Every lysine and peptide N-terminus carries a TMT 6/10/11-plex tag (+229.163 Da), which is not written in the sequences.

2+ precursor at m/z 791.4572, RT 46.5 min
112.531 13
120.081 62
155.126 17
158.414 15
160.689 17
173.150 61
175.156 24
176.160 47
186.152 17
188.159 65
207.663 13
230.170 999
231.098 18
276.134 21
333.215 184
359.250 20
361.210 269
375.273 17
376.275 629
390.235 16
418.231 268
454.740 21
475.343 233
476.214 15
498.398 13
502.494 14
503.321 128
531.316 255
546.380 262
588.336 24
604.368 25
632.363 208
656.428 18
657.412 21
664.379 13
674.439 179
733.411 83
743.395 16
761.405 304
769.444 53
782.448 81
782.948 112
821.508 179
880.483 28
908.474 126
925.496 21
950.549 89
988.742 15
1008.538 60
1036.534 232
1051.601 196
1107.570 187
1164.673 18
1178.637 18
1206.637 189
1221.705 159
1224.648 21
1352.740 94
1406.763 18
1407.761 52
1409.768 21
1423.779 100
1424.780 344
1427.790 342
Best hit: MGLTEFQAVK
Confidence: very strong, 99%
Monoisotopic mass: 1580.9002 Da
Protein: Arginine kinase (Q9NH48)
Measured neutral mass: 1580.900 Da
Residues whose order the peaks leave open: none
Fragment ions:
| m/z | ion |
|---|---|
| 230.170 | whole tag |
| 376.275 | y1 |
| 761.405 | b5 |
| 361.210 | b1 |
| 418.231 | b2 |
| 546.380 | y3 |
| 531.316 | b3 |
| 475.343 | y2 |
| 1036.534 | b7 |
| 632.363 | b4 |
| 1051.601 | y7 |
| 1206.637 | b9 |
| 1107.570 | b8 |
| 333.215 | a1 |
| 821.508 | y5 |
| 674.439 | y4 |
| 1221.705 | y9 |
| 503.321 | a3 |
| 908.474 | b6 |
| 782.948 | parent-17^2 |
| 950.549 | y6 |
| 733.411 | a5 |
| 782.448 | parent-18^2 |
| 120.081 | imm(F) |
| 1008.538 | a7 |
| 880.483 | a6 |
| 604.368 | a4 |
| 276.134 | internal FQ |
| 657.412 | y4-17 |
| 359.250 | y1-17 |
| 656.428 | y4-18 |
| 1178.637 | a9 |
| 1164.673 | y8 |
| 231.098 | internal TE |
| 390.235 | a2 |
| 743.395 | b5-18 |
| 476.214 | internal EFQA |

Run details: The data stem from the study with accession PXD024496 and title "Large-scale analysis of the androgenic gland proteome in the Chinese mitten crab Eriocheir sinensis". Biological source: Eriocheir sinensis. Androgenic glands ground in liquid nitrogen, sonicated in lysis buffer, proteins digested; peptides likely fractionated and analysed by LC-MS/MS on a Q Exactive HF. Sample conditions: material: androgenic gland. Cleavage enzyme: trypsin. Instrument: Q Exactive HF (fragmentation by HCD).